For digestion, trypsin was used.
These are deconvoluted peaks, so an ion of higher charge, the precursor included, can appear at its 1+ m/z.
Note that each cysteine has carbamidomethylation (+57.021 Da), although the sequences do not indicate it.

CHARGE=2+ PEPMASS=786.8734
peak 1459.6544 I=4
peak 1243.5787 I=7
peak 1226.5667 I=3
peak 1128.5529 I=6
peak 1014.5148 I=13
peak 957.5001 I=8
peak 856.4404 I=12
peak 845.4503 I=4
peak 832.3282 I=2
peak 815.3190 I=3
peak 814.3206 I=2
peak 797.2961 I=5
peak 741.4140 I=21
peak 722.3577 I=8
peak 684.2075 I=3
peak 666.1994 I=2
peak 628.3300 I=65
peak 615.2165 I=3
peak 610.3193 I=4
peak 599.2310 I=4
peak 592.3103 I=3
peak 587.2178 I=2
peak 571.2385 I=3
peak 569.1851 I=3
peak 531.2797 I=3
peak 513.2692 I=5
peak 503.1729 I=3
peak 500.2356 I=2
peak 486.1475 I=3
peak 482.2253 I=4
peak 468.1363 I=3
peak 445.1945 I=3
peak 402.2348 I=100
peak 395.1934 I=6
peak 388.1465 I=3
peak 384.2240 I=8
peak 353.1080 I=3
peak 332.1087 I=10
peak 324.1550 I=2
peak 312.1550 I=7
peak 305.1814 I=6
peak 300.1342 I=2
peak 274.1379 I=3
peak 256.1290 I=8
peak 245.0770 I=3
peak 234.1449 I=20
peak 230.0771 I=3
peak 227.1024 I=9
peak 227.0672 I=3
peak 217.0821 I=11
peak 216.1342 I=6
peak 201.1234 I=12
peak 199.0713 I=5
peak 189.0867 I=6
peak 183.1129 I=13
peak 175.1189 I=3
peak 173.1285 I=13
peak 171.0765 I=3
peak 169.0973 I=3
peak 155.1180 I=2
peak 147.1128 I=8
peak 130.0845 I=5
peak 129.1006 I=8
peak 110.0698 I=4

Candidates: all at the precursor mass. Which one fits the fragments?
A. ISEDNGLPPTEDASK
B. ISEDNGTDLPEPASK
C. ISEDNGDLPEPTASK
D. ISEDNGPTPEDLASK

ISEDNGTDLPEPASK (B). The b and y ions that match come to 10 for A, 15 for B, 10 for C and 10 for D.

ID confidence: firm
Peak identities:
402.2348 → y4
628.3300 → y6
741.4140 → y7
234.1449 → y2
183.1129 → b2-H2O
1014.5148 → y10
173.1285 → a2
856.4404 → y8
201.1234 → b2
217.0821 → internal SE
332.1087 → internal SED
227.1024 → internal PE
384.2240 → y4-H2O
147.1128 → y1
129.1006 → y1-H2O
256.1290 → internal PAS
1243.5787 → y12
312.1550 → b3-H2O
1128.5529 → y11
189.0867 → internal SE-CO
305.1814 → y3
395.1934 → internal PEPA
216.1342 → y2-H2O
199.0713 → internal SE-H2O
130.0845 → y1-NH3
513.2692 → y5-H2O
610.3193 → y6-H2O
599.2310 → b6-NH3
482.2253 → internal PEPAS
1459.6544 → y14
169.0973 → internal PA
445.1945 → b4
227.0672 → internal ED-H2O
531.2797 → y5
230.0771 → internal DN
388.1465 → internal DNGT
245.0770 → internal ED
324.1550 → internal PEP
814.3206 → b8-H2O
832.3282 → b8